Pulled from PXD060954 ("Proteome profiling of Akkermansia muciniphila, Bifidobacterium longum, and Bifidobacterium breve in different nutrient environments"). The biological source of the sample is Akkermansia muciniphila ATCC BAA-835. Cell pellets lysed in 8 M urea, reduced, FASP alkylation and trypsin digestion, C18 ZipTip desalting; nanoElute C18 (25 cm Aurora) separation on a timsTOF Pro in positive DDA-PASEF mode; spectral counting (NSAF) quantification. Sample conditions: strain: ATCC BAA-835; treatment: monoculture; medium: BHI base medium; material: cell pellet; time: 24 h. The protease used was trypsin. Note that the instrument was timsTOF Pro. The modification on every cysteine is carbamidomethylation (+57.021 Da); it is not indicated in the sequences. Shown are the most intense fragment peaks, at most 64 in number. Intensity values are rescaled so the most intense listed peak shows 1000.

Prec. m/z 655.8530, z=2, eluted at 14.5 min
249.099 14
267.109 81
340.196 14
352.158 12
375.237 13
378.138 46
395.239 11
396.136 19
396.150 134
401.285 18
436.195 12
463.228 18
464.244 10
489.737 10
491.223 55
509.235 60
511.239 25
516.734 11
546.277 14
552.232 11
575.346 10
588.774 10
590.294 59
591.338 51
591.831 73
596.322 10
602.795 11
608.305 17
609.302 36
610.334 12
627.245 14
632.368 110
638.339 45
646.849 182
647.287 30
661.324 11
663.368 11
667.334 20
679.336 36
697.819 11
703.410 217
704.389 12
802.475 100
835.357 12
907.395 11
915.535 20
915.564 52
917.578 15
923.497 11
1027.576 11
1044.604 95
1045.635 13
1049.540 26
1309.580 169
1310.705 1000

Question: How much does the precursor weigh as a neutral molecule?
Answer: 1309.691 Da, where the mass equals 2 times (m/z − 1.00728).

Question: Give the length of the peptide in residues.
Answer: Its length is 12 residues.

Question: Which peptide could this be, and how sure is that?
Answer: EHEIVAGSILSR
Confidence: secure, 99%

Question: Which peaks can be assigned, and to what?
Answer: 249.099 b2-H2O; 267.109 b2; 375.237 y3; 378.138 b3-H2O; 396.150 b3; 491.223 b4-H2O; 509.235 b4; 575.346 y5; 590.294 b5-H2O; 591.338 y11^2; 608.305 b5; 632.368 y6; 646.849 prec-H2O^2; 661.324 b6-H2O; 679.336 b6; 703.410 y7; 802.475 y8; 915.564 y9; 1027.576 y10-NH3; 1044.604 y10; 1310.705 prec

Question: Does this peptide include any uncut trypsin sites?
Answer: None were missed.

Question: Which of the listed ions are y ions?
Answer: y3, y5, y6, y7, y8, y9, y10 and y11.

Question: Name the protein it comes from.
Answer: Chorismate binding-like protein (Amuc_1871, B2UN74), residues 187 to 198.

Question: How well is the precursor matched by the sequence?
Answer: The calculated m/z equals 655.8568; accordingly, the error equals -5.8 ppm.